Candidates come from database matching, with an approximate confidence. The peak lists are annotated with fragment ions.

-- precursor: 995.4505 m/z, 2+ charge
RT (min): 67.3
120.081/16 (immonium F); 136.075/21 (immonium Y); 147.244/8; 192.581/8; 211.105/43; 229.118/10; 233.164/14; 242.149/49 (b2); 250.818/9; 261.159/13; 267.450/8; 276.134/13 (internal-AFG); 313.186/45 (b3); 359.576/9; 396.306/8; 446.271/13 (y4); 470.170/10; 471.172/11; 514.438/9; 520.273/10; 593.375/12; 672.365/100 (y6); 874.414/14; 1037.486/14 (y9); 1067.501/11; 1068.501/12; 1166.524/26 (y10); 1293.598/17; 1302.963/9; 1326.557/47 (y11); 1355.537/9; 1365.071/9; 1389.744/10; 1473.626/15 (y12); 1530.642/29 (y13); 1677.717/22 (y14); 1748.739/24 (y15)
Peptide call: LQAFGFC(cam)EYSDPEASLR [99%]
Formula: C88H128N22O29S
Monoisotopic mass: 1988.8938 Da
Error: -3.7 ppm
Explained intensity: 62%
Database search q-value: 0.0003
Protein: RNA-binding protein 25-like isoform X1 (LOC116300854, A0A6P8IG14)
Protein positions: 166-182
Order not fixed by the main ion series: L1-Q2, Y9-D11, P12-E13, A14-R17

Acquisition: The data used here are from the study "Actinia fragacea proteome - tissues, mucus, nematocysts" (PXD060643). The origin of the sample is Actinia fragacea. Recorded for this sample: material: nematocysts; extract: SDT buffer protein extract, trypsin digest. Enzyme used for proteolysis: trypsin. The experiment used Q Exactive HF as its mass spectrometer.